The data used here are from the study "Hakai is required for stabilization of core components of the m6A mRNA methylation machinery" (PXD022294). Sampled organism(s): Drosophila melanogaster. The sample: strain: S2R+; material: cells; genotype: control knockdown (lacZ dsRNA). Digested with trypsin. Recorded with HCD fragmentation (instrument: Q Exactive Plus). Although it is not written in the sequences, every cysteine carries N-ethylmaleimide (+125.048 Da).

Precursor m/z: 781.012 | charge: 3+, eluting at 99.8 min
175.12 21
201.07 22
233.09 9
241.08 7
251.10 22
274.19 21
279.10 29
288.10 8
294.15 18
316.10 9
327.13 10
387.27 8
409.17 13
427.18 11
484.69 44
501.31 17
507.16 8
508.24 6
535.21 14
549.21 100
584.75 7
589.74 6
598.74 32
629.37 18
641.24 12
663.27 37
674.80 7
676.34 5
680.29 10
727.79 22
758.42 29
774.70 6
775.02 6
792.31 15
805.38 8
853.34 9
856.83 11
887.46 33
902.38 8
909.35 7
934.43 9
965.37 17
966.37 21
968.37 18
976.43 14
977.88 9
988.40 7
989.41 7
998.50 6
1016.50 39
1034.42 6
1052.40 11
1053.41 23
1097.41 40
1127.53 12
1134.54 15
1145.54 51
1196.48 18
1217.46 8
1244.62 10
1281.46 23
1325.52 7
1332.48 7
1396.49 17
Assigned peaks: 175.12 = y1+, 274.19 = y2+, 387.27 = y3+, 427.18 = b7++, 484.69 = b8++, 501.31 = y4+, 549.21 = b9++, 589.74 = b10-H2O++, 598.74 = b10++, 629.37 = y5+, 663.27 = b11++, 727.79 = b12++, 758.42 = y6+, 792.31 = b13++, 853.34 = b7+, 856.83 = b14++, 887.46 = y7+, 968.37 = b8+, 977.88 = b16++, 998.50 = y8-H2O+, 1016.50 = y8+, 1034.42 = b17++, 1097.41 = b9+, 1127.53 = y9-H2O+, 1145.54 = y9+, 1196.48 = b10+, 1244.62 = y10+, 1325.52 = b11+
Assignment: HRDEEADDEVEEEEQNIVR
Estimated confidence: confident
Not ruled out: n/a
Mods: none; Formula: C93H145N29O42; Source protein: SD02526p (Caf1-180, Q8T9G1); Organism: Drosophila melanogaster; Observed mass: 2340.014 Da
Likely co-fragmented peptide: YDCSGCGDVDM(ox)K [z=2] - 279.10 = b2+, 294.15 = y2+, 409.17 = y3+, 507.16 = b3+, 508.24 = y4+, 680.29 = y6+, 965.37 = y8+, 1052.40 = y9+